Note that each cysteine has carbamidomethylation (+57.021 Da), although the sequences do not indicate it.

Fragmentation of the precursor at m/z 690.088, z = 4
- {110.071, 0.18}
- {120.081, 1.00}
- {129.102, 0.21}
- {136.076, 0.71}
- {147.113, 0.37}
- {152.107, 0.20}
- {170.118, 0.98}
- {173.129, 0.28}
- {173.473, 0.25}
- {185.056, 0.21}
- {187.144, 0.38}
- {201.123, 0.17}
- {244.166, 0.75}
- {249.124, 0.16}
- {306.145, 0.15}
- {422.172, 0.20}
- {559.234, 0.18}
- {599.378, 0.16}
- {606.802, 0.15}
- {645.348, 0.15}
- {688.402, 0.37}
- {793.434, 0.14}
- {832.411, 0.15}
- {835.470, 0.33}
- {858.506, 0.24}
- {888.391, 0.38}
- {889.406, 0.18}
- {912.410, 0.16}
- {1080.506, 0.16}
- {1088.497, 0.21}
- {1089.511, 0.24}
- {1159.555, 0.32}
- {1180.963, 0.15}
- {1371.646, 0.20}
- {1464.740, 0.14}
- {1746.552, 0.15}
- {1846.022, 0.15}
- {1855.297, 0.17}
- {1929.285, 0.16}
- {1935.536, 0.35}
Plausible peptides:
1. NDGLNHLDSLK[hydroxyisobutyryl]GTFASLSELHCDK [40%]
Fragment ions:
- {110.071, 0.18} H immonium
- {120.081, 1.00} F immonium
- {129.102, 0.21} y1-18
- {136.076, 0.71} ?
- {147.113, 0.37} y1
- {152.107, 0.20} ?
- {170.118, 0.98} ?
- {173.129, 0.28} ?
- {173.473, 0.25} ?
- {185.056, 0.21} ?
- {187.144, 0.38} ?
- {201.123, 0.17} ?
- {244.166, 0.75} ?
- {249.124, 0.16} ?
- {306.145, 0.15} internal-GTF
- {422.172, 0.20} y3
- {559.234, 0.18} y4
- {599.378, 0.16} ?
- {606.802, 0.15} ?
- {645.348, 0.15} ?
- {688.402, 0.37} ?
- {793.434, 0.14} ?
- {832.411, 0.15} ?
- {835.470, 0.33} ?
- {858.506, 0.24} ?
- {888.391, 0.38} y7
- {889.406, 0.18} ?
- {912.410, 0.16} ?
- {1080.506, 0.16} ?
- {1088.497, 0.21} y9
- {1089.511, 0.24} ?
- {1159.555, 0.32} y10
- {1180.963, 0.15} ?
- {1371.646, 0.20} ?
- {1464.740, 0.14} ?
- {1746.552, 0.15} ?
- {1846.022, 0.15} ?
- {1855.297, 0.17} ?
- {1929.285, 0.16} ?
- {1935.536, 0.35} ?

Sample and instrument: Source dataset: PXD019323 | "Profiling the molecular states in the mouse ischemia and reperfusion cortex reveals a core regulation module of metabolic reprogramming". The sample derives from Mus musculus. The digest was prepared with trypsin. Spectra from Q Exactive Plus, fragmentation method HCD.